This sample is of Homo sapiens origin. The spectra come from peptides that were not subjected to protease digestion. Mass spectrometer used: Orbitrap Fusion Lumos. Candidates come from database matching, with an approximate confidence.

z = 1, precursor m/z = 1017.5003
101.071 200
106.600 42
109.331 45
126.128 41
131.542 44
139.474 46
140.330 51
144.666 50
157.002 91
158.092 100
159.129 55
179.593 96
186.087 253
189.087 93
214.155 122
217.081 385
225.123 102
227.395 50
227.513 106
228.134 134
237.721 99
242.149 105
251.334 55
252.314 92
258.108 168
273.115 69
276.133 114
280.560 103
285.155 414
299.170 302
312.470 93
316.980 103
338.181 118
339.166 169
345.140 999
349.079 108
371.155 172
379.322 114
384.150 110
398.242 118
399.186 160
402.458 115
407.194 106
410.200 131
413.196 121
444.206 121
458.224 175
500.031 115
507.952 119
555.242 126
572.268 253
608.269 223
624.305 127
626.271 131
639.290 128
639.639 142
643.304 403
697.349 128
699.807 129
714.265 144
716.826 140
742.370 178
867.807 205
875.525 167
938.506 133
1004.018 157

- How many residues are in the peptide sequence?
  Number of residues: 9.

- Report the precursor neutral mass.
  Computed: 1016.493 Da. Method: (m/z − 1.00728) × 1.

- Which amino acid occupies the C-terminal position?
  W = tryptophan.

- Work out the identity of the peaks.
  276.133	y2 +AW
217.081	b2 +SE
345.140	b3 +Q
458.224	b4 +I
572.268	b5 +N
643.304	b6 +A
742.370	b7 +V
555.242	b5-NH3
626.271	b6-NH3
189.087	a2
242.149	int(AVA)
285.155	int(NAV)
299.170	int(INA)
101.071	Q immonium

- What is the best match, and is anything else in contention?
  SEQINAVAW (confidence 0.99)

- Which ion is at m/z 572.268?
  mz=572.268; ion=b5; description=the first 5 residues (SEQIN), charge 1+

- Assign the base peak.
  The signal at m/z 345.140 corresponds to b3, namely the first 3 residues (SEQ), charge 1+.

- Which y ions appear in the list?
  y2.